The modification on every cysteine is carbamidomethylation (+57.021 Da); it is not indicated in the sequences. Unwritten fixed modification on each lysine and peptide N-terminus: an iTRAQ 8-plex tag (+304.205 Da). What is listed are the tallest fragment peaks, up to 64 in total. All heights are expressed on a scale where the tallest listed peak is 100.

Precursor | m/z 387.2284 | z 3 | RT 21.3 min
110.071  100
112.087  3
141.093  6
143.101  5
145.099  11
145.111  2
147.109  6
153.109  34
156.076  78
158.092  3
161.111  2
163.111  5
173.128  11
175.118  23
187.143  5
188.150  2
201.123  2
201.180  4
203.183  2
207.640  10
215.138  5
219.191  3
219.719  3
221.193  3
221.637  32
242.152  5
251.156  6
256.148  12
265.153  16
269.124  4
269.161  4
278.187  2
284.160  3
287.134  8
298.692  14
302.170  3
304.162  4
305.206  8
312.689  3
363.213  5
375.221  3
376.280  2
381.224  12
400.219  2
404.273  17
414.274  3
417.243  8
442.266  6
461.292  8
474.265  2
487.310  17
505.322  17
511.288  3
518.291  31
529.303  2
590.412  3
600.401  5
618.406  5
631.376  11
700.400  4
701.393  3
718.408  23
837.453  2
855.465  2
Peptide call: HSLTIER (prob. 99%)
PTMs: only the fixed ones; Molecular formula: C43[13C]7H86N15[15N]O15; Observed mass: 1158.663 Da
Matched peaks: immonium H = 110.071, immonium R-NH3 = 112.087, y1-NH3 = 158.092, int SL-CO = 173.128, y1 = 175.118, int LT-CO = 187.143, int SL = 201.123, int LT = 215.138, b1 2+ = 221.637, b2-H2O 2+ = 256.148, b2 2+ = 265.153, int SLT-H2O = 284.160, y2-NH3 = 287.134, int SLT = 302.170, y2 = 304.162, b3-H2O 2+ = 312.689, b4-H2O 2+ = 363.213, precursor-H2O 3+ = 381.224, y3-NH3 = 400.219, a1 = 414.274, y3 = 417.243, b1 = 442.266, b2-H2O = 511.288, y4 = 518.291, b2 = 529.303, y5 = 631.376, y6-H2O = 700.400, y6 = 718.408

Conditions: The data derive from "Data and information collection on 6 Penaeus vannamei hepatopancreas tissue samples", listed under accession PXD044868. The origin of the sample is Penaeus vannamei. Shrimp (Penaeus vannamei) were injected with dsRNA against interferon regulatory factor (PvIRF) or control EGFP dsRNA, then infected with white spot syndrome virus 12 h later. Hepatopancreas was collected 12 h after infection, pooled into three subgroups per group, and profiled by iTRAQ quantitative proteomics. Recorded for this sample: material: hepatopancreas; treatment: white spot syndrome virus infection; time: 12 h post infection. Cleavage enzyme: trypsin. Spectra were acquired on Q Exactive HF.